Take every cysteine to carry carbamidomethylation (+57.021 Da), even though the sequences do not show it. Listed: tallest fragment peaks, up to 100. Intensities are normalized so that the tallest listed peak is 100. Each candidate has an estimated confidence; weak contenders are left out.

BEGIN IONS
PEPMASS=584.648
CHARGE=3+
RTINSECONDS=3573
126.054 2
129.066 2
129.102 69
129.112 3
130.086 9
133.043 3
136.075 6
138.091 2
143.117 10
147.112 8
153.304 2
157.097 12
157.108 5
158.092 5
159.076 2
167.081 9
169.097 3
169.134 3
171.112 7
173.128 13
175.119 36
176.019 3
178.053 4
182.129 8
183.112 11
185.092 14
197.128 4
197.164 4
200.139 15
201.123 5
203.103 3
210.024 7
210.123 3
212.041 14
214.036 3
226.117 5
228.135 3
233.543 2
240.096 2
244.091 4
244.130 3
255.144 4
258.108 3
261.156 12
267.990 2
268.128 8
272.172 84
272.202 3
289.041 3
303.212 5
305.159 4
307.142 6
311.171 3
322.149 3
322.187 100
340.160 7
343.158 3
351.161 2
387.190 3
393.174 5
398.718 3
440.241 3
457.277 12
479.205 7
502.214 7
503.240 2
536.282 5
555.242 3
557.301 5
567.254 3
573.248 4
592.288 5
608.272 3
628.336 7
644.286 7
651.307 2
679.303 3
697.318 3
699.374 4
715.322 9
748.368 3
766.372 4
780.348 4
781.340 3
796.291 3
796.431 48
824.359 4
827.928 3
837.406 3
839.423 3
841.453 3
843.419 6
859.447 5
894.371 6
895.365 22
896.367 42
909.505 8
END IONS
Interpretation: PSTTDAAAKLPAGNPVNK
Estimated confidence: 99%
Modified residues: none
Monoisotopic mass: 1750.9214 Da
Share of listed intensity explained: 34%
Backbone bonds with an ion: 14 of 17
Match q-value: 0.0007
Protein: Ribosomal protein L14, putative (LtaPh_3437500, A0A640KRQ9)
Protein's organism: Leishmania tarentolae
Cleavage: one end was not made by the enzyme
Annotated peaks: y1-H2O 129.102 | y1-NH3 130.086 | y1 147.112 | a2 157.097 | b2-H2O 167.081 | b2 185.092 | PAG internal 226.117 | y2-NH3 244.130 | DAA internal 258.108 | y2 261.156 | b3-H2O 268.128 | NPV internal 311.171 | PAGN internal 340.160 | b4 387.190 | y8²⁺ 398.718 | y4 457.277 | b5 502.214 | PAGNPV internal 536.282 | b6-H2O 555.242 | b6 573.248 | y6 628.336 | b7 644.286 | b8-H2O 697.318 | y7 699.374 | b8 715.322 | y8 796.431 | y17²⁺ 827.928 | b9 843.419 | y9 909.505

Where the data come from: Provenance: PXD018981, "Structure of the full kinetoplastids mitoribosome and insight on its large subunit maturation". Organisms in this study: Leishmania tarentolae and Trypanosoma cruzi cruzi. Proteins were proteolysed with trypsin. Measured on Q Exactive (HCD).